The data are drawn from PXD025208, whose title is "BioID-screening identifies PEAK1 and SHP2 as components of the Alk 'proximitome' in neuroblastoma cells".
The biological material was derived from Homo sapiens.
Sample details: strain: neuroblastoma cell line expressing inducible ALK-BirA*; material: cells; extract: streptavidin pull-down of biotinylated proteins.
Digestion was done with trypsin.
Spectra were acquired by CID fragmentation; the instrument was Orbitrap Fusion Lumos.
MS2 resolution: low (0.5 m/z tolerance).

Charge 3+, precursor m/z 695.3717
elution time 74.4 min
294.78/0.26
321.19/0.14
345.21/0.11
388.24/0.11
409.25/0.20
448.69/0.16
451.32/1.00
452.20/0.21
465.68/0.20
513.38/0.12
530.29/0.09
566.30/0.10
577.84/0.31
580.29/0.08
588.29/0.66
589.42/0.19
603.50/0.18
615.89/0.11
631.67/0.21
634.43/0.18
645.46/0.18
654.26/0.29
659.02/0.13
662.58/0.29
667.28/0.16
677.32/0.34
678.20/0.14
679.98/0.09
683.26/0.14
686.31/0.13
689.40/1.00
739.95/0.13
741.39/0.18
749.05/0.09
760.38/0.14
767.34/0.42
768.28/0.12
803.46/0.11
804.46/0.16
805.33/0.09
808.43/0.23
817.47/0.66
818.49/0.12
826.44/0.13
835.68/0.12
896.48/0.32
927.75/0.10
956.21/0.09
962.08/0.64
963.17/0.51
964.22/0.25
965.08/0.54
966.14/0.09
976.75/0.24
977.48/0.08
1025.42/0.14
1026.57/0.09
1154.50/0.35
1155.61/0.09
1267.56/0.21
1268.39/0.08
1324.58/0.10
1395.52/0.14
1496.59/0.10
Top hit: [+304.2071]-C[+45.9877]SLLEEELGATHK[+304.2071]
Confidence: 0.99
PTMs: a TMTpro tag on the N-terminus, methylthio (MMTS) blocking on C1 and a TMTpro tag on K13
Calculated mass: 2083.0939 Da
Mass error: -0.3 ppm
Matched intensity: 58%
Species: Homo sapiens
Order taken from the database: C1-L3
Fragment assignments: y3 at 689.40; y1 at 451.32; y2 at 588.29; y5 at 817.47; b4 at 767.34; b7 at 1154.50; b5 at 896.48; b7^2 at 577.84; b3 at 654.26; y2^2 at 294.78; b12-H2O^2 at 808.43; y1+i at 452.20; b8 at 1267.56; y5^2 at 409.25; y6^2 at 465.68; y2+i at 589.42; b8^2 at 634.43; b10 at 1395.52; y4 at 760.38; b6 at 1025.42; b11-H2O^2 at 739.95; b6^2 at 513.38; b4+i at 768.28; y5+i at 818.49; y3^2 at 345.21; b11 at 1496.59; b9 at 1324.58; b7+i at 1155.61; b11^2 at 749.05; b6+i at 1026.57; y7^2 at 530.29; b8+i at 1268.39